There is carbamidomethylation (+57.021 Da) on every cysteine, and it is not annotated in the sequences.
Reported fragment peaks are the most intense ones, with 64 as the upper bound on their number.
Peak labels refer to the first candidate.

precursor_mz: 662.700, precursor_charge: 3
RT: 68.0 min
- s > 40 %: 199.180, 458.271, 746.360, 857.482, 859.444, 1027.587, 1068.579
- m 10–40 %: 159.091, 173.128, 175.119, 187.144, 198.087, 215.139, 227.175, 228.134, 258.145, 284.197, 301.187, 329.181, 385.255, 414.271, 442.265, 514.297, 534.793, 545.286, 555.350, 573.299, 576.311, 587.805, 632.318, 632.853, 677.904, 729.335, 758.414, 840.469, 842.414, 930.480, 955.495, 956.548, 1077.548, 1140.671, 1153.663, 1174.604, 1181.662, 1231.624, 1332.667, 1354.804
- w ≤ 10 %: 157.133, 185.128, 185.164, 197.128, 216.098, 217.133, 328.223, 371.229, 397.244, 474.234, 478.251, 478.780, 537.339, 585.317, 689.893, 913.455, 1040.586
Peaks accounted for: y1+ +R at 175.119; y3+ +PL at 385.255; y4+ +C at 545.286; y5+ +S at 632.318; y6+ +N at 746.360; y7+ +L at 859.444; y8+ +A at 930.480; y9+ +F at 1077.548; y10+ +P at 1174.604; y10++ at 587.805; y11+ +G at 1231.624; y12+ +T at 1332.667; b3+ +ASG at 216.098; b4+ +L at 329.181; b5+ +L at 442.265; b6+ +L at 555.350; y6-NH3+ at 729.335; y7-NH3+ at 842.414; y8-NH3+ at 913.455; b3-H2O+ at 198.087; b6-H2O+ at 537.339; a4+ at 301.187; a5+ at 414.271; internal-SGL at 258.145; internal-GLL at 284.197; internal-SGLL at 371.229
Sequence: ASGLLLVTGPFALNSCPLR (99%)
Chemical formula: C89H148N24O25S; Calculated mass: 1985.0768 Da; Explained intensity: 41%; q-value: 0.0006; Source protein: Large ribosomal subunit protein eL6 (RpL6, Q9V9W3); Protein's organism: Drosophila melanogaster; Termini: one end was not made by the enzyme

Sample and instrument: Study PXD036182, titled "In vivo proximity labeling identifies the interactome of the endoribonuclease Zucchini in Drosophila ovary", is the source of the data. Sample organism: Drosophila melanogaster. The protease here was trypsin. Tandem mass spectra were obtained on Orbitrap Eclipse by means of HCD fragmentation.